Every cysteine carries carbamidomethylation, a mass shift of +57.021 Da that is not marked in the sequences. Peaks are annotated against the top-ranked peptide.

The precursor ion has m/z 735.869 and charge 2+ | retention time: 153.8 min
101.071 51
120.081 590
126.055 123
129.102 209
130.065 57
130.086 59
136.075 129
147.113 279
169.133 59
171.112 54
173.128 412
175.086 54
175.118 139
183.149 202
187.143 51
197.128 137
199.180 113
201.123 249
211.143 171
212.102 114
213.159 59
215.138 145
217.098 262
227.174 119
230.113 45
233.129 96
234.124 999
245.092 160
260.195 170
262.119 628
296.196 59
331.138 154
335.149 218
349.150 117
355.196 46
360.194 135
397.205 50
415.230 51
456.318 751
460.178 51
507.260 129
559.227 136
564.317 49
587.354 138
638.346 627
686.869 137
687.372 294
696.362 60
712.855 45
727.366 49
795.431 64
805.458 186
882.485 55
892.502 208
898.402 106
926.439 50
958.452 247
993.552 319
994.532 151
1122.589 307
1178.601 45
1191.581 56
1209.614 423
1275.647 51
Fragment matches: [(147.113, "y1+ +K"), (260.195, "y2+ +L"), (456.318, "y4+ +PV"), (587.354, "y5+ +M"), (805.458, "y7+ +AF"), (892.502, "y8+ +S"), (993.552, "y9+ +T"), (1122.589, "y10+ +E"), (1209.614, "y11+ +S"), (262.119, "b2+ +NF"), (349.150, "b3+ +S"), (129.102, "y1-H2O+"), (130.086, "y1-NH3+"), (245.092, "b2-NH3+"), (331.138, "b3-H2O+"), (460.178, "b4-H2O+"), (234.124, "a2+"), (727.366, "p-NH3++"), (169.133, "internal-PV-CO"), (197.128, "internal-PV"), (213.159, "internal-VL"), (120.081, "imm(F)")]
What it could be:
* NFSETSAFMPVLK (firm)
Modifications: none
Share of listed intensity explained: 53%
From protein: Protein transport protein Sec31A (SEC31A, O94979)
Residues: 1197-1209
Neutral mass: 1469.723 Da
Order not fixed by the main ion series: N1-F2, A7-F8, P10-V11

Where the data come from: Species of origin: Homo sapiens. Recorded for this sample: material: colorectal tissue, microdissected cells (FFPE); clinical group: adenoma. Fragmentation technique: HCD.